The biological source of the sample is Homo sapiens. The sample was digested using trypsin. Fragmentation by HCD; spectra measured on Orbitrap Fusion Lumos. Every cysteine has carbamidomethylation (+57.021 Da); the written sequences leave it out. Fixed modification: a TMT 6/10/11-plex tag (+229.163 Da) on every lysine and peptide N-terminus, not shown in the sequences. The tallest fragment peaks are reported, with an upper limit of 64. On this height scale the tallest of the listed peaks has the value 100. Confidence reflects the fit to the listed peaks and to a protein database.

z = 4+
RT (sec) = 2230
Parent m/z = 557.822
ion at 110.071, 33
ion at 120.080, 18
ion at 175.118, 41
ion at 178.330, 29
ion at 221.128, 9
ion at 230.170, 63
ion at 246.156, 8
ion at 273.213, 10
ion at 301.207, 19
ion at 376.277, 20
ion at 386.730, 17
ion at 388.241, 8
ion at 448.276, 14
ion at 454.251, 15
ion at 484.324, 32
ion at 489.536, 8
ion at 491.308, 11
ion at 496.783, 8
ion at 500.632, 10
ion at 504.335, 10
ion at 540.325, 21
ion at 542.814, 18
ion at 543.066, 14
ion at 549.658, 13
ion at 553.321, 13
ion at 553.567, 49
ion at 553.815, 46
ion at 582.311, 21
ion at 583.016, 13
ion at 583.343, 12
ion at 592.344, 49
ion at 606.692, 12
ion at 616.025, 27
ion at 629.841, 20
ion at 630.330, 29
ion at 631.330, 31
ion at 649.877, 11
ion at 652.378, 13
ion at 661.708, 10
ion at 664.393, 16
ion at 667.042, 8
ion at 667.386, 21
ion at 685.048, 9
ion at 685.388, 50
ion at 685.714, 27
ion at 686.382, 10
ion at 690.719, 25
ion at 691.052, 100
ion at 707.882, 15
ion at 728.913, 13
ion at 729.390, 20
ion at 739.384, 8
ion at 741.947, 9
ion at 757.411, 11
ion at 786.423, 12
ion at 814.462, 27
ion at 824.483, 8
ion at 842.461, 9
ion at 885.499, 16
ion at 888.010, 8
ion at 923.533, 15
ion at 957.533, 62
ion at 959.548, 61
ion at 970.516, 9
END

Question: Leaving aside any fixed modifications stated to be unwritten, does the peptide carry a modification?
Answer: No, none to report.

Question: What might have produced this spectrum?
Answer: ASLRDEKGALFQAHAR (confident)

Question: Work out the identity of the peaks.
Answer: 230.170 (intact tag), 685.388 (b15+++), 553.567 (precursor-NH3++++), 592.344 (b12+++), 553.815 (precursor-NH3++++ isotope), 175.118 (y1+), 110.071 (immonium H), 616.025 (b13+++), 582.311 (y5+), 301.207 (b1+), 120.080 (immonium F), 386.730 (b5++), 664.393 (y10++), 454.251 (y4+), 923.533 (b13++), 549.658 (b11+++), 553.321 (precursor-H2O++++), 728.913 (y11++), 786.423 (y12++), 649.877 (b8-NH3++), 273.213 (a1+), 500.632 (b10+++), 661.708 (b14+++), 741.947 (b10-NH3++), 970.516 (y9+), 842.461 (y7+), 888.010 (b12++), 388.241 (b2+), 246.156 (y2+)

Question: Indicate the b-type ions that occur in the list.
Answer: b1, b2, b5, b10, b11, b12, b13, b14 and b15.

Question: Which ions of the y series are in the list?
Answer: y1, y2, y4, y5, y7, y9, y10, y11 and y12.

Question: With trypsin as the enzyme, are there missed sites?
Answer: 2 found, after R4 and K7.

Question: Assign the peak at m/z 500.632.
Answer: That peak, m/z 500.632, is b10+++: the first 10 residues (ASLRDEKGAL), charge 3+.